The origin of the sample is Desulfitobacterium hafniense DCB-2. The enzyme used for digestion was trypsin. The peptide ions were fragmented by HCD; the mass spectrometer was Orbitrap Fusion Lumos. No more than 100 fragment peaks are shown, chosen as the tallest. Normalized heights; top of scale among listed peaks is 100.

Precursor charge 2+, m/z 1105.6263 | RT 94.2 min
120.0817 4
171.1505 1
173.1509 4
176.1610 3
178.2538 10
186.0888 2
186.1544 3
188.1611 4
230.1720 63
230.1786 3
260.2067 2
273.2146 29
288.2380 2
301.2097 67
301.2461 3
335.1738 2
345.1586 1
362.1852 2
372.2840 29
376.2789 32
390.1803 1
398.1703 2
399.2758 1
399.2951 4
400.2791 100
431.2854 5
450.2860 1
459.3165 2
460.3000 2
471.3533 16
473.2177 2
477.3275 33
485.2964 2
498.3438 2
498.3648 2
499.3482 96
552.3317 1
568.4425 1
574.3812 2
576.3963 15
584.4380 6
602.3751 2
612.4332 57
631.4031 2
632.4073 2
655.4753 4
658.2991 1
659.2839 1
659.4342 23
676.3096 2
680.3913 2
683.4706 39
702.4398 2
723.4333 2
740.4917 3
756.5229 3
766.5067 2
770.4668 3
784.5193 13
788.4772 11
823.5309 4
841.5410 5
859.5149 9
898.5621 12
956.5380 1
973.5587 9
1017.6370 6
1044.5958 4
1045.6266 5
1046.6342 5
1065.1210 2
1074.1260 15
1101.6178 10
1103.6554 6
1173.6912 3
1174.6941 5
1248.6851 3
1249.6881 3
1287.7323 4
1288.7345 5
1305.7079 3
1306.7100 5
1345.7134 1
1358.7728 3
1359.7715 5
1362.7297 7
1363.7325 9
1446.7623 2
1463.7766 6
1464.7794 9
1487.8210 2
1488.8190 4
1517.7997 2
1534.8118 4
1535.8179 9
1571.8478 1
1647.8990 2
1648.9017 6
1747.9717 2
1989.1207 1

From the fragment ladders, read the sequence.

Precursor m/z 1105.6263 at 2+ works out to 2209.238 Da neutral mass.

Stepping through the y ions from the C-terminus, beginning from water plus a proton (19.018):
y1 376.2789: +357.2611 = K(+229.16)
y2 477.3275: +101.0486 = T
y3 576.3963: +99.0688 = V
y4 723.4333: +147.0370 = M(+15.99)
Step from the final y ion to the whole peptide (MH+): 1486.81 = a gap, left open

We read the b series from the N-terminus, starting from a proton (1.007):
b1 301.2097: +300.2024 = A with the terminal +229.16
b2 400.2791: +99.0694 = V
b3 499.3482: +99.0691 = V
b4 612.4332: +113.0850 = L/I
b5 683.4706: +71.0374 = A
b6 784.5193: +101.0487 = T
b7 841.5410: +57.0217 = G
b8 898.5621: +57.0211 = G
b9 1045.6266: +147.0645 = F
b 1173.6912: +128.0646 = a gap, perhaps Q, or A + G
b 1287.7323: +114.0411 = N
b 1358.7728: +71.0405 = A
b 1487.8210: +129.0482 = E

What the steps support is (+229.16)-AVVLATGGF{128.0646}NAEM(+15.99)VTK(+229.16); they leave the rest open. Each L may be isoleucine.

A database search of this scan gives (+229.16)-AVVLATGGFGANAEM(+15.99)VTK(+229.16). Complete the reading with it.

128.0646 Da is GA, whose residues add up to 128.059.
Peptide mass: 2209.218 Da (calculated).

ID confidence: near certain
Fragment ions: 376.2789: y1 +K(+229.16) | 477.3275: y2 +T | 576.3963: y3 +V | 723.4333: y4 +M(+15.99) | 301.2097: b1 +(+229.16)-A | 400.2791: b2 +V | 499.3482: b3 +V | 612.4332: b4 +L | 683.4706: b5 +A | 784.5193: b6 +T | 841.5410: b7 +G | 898.5621: b8 +G | 1045.6266: b9 +F | 1173.6912: b11 +GA | 1287.7323: b12 +N | 1358.7728: b13 +A | 1487.8210: b14 +E | 459.3165: y2-H2O | 460.3000: y2-NH3 | 659.4342: y4-CH4SO | 788.4772: y5-CH4SO | 859.5149: y6-CH4SO | 973.5587: y7-CH4SO | 1044.5958: y8-CH4SO | 1101.6178: y9-CH4SO | 1248.6851: y10-CH4SO | 1305.7079: y11-CH4SO | 1362.7297: y12-CH4SO | 1463.7766: y13-CH4SO | 1534.8118: y14-CH4SO | 1647.8990: y15-CH4SO | 766.5067: b6-H2O | 823.5309: b7-H2O | 273.2146: a1 | 372.2840: a2 | 471.3533: a3 | 584.4380: a4 | 655.4753: a5 | 756.5229: a6 | 1017.6370: a9 | 186.0888: internal AN | 390.1803: internal FGAN | 120.0817: immonium F | 230.1720: tag ion | 1046.6342: b9 isotope | 1249.6881: y10-CH4SO isotope | 1288.7345: b12 isotope | 1359.7715: b13 isotope | 1363.7325: y12-CH4SO isotope | 1464.7794: y13-CH4SO isotope